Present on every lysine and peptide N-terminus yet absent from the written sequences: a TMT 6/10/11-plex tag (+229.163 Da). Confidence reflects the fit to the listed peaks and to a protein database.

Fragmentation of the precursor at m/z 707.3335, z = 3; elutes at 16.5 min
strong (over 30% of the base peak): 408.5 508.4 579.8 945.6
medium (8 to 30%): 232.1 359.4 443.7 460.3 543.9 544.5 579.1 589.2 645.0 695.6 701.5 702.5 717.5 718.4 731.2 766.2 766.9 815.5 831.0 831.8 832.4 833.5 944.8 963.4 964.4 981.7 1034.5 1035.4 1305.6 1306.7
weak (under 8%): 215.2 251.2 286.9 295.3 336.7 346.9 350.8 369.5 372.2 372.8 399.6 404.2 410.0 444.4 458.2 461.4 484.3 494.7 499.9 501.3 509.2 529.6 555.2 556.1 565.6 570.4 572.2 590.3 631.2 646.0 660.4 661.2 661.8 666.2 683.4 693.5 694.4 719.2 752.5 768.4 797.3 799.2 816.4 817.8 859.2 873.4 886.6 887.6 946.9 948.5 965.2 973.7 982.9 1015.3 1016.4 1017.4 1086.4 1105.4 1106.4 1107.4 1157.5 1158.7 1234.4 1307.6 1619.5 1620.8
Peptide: RDAQDAEAAMDGAELDGR (99%)
Modifications: only the fixed ones | Formula: C81[13C]4H139N26[15N]O34S | Calculated monoisotopic mass: 2118.9803 Da | Intensity explained: 53% | Bonds covered: 14 of 17 | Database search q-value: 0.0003 | Protein match: Serine/arginine-rich splicing factor 8 (SRSF8, Q9BRL6) | Taxon: Homo sapiens | Residues whose order the peaks leave open: R1-D2, A3-D5
Ions assigned:
232.1  y2
460.3  y4
589.2  y5
295.3  y5++
660.4  y6
717.5  y7
359.4  y7++
832.4  y8
963.4  y9
1034.5  y10
1105.4  y11
1305.6  y13
501.3  b2
251.2  b2++
815.5  b5
408.5  b5++
886.6  b6
443.7  b6++
1015.3  b7
508.4  b7++
543.9  b8++
1157.5  b9
645.0  b10++
702.5  b11++
731.2  b12++
831.0  b14++
887.6  b15++
944.8  b16++
973.7  b17++
215.2  y2-NH3
484.3  b2-NH3
555.2  b3-NH3
683.4  b4-NH3
964.4  b17-H2O++
766.2  b13++ or y15-H2O++
701.5  p-H2O+++
461.4  y4 isotope
590.3  y5 isotope
661.2  y6 isotope
718.4  y7 isotope
816.4  b5 isotope
1158.7  b9 isotope

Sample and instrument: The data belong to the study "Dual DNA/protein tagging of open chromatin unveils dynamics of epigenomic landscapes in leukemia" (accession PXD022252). The sample was prepared from Homo sapiens. The sample: material: nuclear lysate; extract: streptavidin enrichment of biotin-tagged chromatin proteins. Proteolytic enzyme: trypsin. For these measurements the instrument was LTQ Orbitrap and fragmentation was done by CID. Low-resolution MS/MS; allow 0.5 m/z on fragment masses.